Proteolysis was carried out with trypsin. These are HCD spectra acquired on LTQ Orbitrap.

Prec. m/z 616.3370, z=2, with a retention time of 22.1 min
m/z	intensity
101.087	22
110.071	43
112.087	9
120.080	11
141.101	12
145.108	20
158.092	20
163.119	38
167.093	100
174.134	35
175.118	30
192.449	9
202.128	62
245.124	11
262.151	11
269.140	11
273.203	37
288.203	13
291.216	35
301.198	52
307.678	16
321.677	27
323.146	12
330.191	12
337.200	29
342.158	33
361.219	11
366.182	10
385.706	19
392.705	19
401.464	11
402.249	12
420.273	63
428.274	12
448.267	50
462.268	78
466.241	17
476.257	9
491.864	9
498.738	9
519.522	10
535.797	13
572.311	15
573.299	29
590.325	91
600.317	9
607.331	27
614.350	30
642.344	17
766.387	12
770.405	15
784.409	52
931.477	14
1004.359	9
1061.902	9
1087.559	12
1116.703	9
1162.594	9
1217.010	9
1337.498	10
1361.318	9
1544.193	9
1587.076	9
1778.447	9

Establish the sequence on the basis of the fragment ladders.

A neutral mass of 1230.659 Da follows from the precursor at m/z 616.3370 with charge 2+.

The y ladder begins at 19.018 (water plus a proton) and is read from the C-terminus:
y1 175.118: +156.100 = R
y2 262.151: +87.033 = S
y3 361.219: +99.068 = V
y4 462.268: +101.049 = T
y5 590.325: +128.057 = Q
y6 784.409: +194.084 = H(+57.02)
y7 931.477: +147.068 = F
From the final y ion to the whole peptide (MH+): 300.19 = a gap that could be R, or G + V, after taking off the terminal +144.10

b-ion series, N-terminus onward, starting at 1.007 (a proton):
b1 202.128: +201.121 = G with the terminal +144.10
b2 301.198: +99.070 = V
b3 448.267: +147.069 = F
b4 642.344: +194.077 = H(+57.02)
b5 770.405: +128.061 = Q

[iTRAQ4plex]-GVFH[Carbamidomethyl]QTVSR, calculated mass 1230.659 Da, is the peptide that was matched.

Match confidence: highly likely, 90%
Annotated peaks:
110.071	H immonium
112.087	R-NH3 immonium
120.080	F immonium
145.108	cleaved tag
158.092	y(1)-NH3
174.134	a(1)
175.118	y(1)
202.128	b(1)
245.124	y(2)-NH3
262.151	y(2)
273.203	a(2)
301.198	b(2)
321.677	b(4)(2+)
323.146	int. H[Carbamidomethyl]Q
342.158	int. FH[Carbamidomethyl]
361.219	y(3)
385.706	b(5)(2+)
392.705	y(6)(2+)
420.273	a(3)
448.267	b(3)
462.268	y(4)
466.241	y(7)(2+)
572.311	y(5)-H2O
573.299	y(5)-NH3
590.325	y(5)
607.331	prec-H2O(2+)
614.350	a(4)
642.344	b(4)
766.387	y(6)-H2O
770.405	b(5)
784.409	y(6)
931.477	y(7)